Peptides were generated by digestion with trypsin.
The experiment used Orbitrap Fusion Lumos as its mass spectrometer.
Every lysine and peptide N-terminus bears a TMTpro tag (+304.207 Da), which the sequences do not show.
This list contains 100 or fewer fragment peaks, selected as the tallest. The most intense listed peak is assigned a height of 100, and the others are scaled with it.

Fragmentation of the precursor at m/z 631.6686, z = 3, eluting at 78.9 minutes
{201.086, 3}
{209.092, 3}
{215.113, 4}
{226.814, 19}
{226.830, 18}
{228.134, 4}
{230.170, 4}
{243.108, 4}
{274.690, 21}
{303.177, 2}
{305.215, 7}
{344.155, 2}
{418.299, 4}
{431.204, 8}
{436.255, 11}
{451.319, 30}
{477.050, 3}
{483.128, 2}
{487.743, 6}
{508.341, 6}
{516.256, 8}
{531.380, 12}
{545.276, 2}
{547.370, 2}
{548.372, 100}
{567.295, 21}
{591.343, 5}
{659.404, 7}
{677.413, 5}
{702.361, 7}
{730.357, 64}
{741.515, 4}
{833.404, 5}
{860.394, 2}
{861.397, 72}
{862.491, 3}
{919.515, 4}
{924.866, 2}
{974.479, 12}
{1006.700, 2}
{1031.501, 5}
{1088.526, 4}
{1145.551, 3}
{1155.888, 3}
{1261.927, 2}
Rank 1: MMYMLGGGAEPK
P(correct): 0.99
Mods: only the fixed ones
Calculated monoisotopic mass: 1891.9855 Da
Precursor error: -0.8 ppm
Bond coverage: 11 of 11
From protein: Citrate synthase (citZ, Q6MQB4)
Residues: 163-174
Taxon: Bdellovibrio bacteriovorus
What each peak is: y1 at 451.319, y2 at 548.372, y2²⁺ at 274.690, y3 at 677.413, y6 at 862.491, y7 at 919.515, b1 at 436.255, b2 at 567.295, b3 at 730.357, b4 at 861.397, b5 at 974.479, b6 at 1031.501, b7 at 1088.526, b8 at 1145.551, y3-H2O at 659.404, a3 at 702.361, a4 at 833.404, int(AE) at 201.086, int(LGG) at 228.134, int(GGGA) at 243.108, whole tag at 305.215